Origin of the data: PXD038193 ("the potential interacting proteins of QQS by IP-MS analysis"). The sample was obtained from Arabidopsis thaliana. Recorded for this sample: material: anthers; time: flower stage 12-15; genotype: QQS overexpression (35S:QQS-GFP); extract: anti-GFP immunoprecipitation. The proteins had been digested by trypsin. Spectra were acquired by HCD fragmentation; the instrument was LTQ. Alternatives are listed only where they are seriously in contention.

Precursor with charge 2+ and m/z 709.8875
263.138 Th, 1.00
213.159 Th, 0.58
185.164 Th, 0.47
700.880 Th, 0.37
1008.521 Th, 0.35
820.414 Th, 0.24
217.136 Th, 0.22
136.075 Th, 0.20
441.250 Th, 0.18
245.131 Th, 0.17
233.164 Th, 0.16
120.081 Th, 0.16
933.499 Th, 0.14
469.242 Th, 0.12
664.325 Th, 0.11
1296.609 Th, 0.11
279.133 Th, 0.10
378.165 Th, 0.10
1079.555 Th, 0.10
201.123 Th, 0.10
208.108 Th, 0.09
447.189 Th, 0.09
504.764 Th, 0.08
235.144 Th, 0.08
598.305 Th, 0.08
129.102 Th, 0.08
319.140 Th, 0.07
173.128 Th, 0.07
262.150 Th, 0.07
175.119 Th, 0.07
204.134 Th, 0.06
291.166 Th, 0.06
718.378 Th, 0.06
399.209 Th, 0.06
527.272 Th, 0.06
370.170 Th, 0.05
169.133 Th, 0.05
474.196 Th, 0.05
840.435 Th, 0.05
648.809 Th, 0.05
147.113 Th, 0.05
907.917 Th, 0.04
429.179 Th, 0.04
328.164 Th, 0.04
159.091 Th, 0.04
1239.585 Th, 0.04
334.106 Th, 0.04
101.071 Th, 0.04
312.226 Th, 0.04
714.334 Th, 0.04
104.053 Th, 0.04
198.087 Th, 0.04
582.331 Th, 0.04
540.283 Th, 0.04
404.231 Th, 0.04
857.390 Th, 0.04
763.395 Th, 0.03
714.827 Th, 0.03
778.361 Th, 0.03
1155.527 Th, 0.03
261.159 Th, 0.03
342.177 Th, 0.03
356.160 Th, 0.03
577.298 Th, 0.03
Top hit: QPFIIGVSGGTASGK
Est. probability: 0.99
Modifications: none; Calculated mass: 1417.7565 Da; Intensity explained: 23%; Bonds covered: 8 of 14; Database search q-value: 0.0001; Precursor neutral mass: 1417.760 Da; Stretches of unproven order: Q1-I4, G9-A12
Assignments: 700.880 prec-H2O^2, 820.414 y10, 120.081 imm(F), 933.499 y11, 469.242 b4-NH3, 664.325 y8, 208.108 b2-H2O, 129.102 y1-H2O, 204.134 y2, 291.166 y3, 147.113 y1, 101.071 a1, 582.331 b5-NH3, 763.395 y9, 356.160 b3-NH3, 577.298 y7